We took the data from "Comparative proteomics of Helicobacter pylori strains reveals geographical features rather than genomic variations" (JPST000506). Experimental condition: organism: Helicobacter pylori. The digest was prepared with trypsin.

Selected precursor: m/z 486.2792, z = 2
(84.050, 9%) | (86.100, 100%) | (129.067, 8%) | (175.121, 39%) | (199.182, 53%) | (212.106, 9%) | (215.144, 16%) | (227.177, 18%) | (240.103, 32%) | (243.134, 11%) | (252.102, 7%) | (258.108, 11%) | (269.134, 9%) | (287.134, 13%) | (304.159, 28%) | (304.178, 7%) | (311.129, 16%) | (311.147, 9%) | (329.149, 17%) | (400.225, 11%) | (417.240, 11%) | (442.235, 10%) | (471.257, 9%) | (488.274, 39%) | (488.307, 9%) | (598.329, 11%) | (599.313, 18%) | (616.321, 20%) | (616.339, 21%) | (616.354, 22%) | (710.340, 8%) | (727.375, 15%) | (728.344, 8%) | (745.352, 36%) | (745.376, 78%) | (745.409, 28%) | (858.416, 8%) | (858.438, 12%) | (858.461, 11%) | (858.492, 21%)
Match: LLEQAIER [confident, 99%]
Modified residues: none
Chemical formula: C42H74N12O14
Intensity explained: 50%
Backbone bonds with an ion: 7 of 7
Residues whose order the peaks leave open: none
Fragment annotation: 175.12 (y(1)+) | 199.18 (a(2)+) | 227.18 (b(2)+) | 243.13 (internal LE) | 258.11 (internal EQ) | 287.13 (y(2)-NH3+) | 304.16 (y(2)+) | 400.23 (y(3)-NH3+) | 417.24 (y(3)+) | 471.26 (y(4)-NH3+) | 488.27 (y(4)+) | 598.33 (y(5)-H2O+) | 599.31 (y(5)-NH3+) | 616.34 (y(5)+) | 727.38 (y(6)-H2O+) | 728.34 (y(6)-NH3+) | 745.38 (y(6)+) | 858.46 (y(7)+)